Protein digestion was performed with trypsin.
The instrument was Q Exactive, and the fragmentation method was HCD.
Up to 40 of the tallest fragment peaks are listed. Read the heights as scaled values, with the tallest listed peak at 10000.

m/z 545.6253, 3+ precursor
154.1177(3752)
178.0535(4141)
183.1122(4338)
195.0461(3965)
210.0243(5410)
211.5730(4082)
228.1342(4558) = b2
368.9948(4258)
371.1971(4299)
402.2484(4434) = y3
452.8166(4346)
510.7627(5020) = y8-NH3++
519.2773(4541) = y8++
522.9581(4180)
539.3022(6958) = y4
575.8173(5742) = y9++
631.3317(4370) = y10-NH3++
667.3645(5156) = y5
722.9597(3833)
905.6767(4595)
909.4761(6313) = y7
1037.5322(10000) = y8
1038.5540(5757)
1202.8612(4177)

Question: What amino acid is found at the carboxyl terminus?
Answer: Arginine, R.

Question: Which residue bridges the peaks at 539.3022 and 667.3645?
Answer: The difference is 128.0623, which corresponds to glutamine (Q), residue mass 128.0586.

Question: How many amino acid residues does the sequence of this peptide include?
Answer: The peptide has 13 residues.

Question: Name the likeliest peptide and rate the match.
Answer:
1) LNEQIQELQHQVR | almost certain

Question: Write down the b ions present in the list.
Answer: b2.

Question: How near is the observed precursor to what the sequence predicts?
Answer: m/z (calc) = 545.6251; error = +0.3 ppm.